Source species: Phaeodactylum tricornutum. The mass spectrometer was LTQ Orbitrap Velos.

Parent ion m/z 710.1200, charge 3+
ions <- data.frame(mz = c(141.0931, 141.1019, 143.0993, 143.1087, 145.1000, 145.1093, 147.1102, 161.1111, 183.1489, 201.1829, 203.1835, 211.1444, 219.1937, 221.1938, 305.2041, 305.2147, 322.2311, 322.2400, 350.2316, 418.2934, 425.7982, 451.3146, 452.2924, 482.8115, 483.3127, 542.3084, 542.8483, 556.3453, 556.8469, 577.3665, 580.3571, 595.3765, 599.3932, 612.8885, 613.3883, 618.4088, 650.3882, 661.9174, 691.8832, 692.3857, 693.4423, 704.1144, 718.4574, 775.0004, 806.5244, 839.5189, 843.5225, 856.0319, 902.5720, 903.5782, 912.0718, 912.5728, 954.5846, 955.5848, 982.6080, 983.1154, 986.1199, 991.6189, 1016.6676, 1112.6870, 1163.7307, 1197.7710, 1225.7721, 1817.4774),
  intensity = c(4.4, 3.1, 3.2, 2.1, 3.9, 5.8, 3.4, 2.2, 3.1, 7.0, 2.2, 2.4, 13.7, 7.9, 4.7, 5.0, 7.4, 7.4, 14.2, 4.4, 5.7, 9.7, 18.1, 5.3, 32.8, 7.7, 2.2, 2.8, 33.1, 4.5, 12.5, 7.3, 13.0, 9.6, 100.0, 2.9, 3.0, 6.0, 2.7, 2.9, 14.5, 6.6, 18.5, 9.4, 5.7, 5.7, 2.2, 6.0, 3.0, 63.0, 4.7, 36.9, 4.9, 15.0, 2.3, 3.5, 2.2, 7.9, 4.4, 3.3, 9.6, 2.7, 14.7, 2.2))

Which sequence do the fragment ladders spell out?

In neutral form, the 3+ precursor at m/z 710.1200 has a mass of 2127.338 Da.

Starting from water plus a proton (19.018), the y series reads from the C-terminus:
y1 451.3146: +432.2968 = K(+304.21)
y2 580.3571: +129.0425 = E
y3 693.4423: +113.0852 = L/I
y4 806.5244: +113.0821 = L/I
y5 903.5782: +97.0538 = P
y6 1016.6676: +113.0894 = L/I
y7 1163.7307: +147.0631 = F
From the last y ion to the whole peptide (MH+): 964.61 = a gap of unknown composition

b ions read from the N-terminal end; the starting point is a proton (1.007):
b1 418.2934: +417.2861 = L/I with the terminal +304.21
b? 1112.6870: +694.3936 = a gap of unknown composition
b? 1225.7721: +113.0851 = L/I

Joining the ladders at b 418.2934 and y 1163.7307: 547.33 = a mass that would fit D + K(+304.21)

That gives [iTRAQ8plex]-L<547.33>FLPLLEK[iTRAQ8plex]; these steps do not settle the rest. Mass does not tell L from I, so L stands for either.

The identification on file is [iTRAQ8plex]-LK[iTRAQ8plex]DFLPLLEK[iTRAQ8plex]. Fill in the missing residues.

K[iTRAQ8plex]D weighs 547.327, for the gap of 547.33.
Whole peptide: calculated 2127.344 Da, measured 2127.338.

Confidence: very high
Peak annotations: 451.3146 y1 | 580.3571 y2 | 693.4423 y3 | 806.5244 y4 | 903.5782 y5 | 452.2924 y5(2+) | 1016.6676 y6 | 1163.7307 y7 | 856.0319 y9(2+) | 418.2934 b1 | 425.7982 b2(2+) | 483.3127 b3(2+) | 1112.6870 b4 | 556.8469 b4(2+) | 1225.7721 b5 | 613.3883 b5(2+) | 661.9174 b6(2+) | 718.4574 b7(2+) | 775.0004 b8(2+) | 839.5189 b9(2+) | 1197.7710 a5 | 704.1144 parent-18(3+) | 183.1489 int(LP-28) | 211.1444 int(LP) | 305.2147 intact tag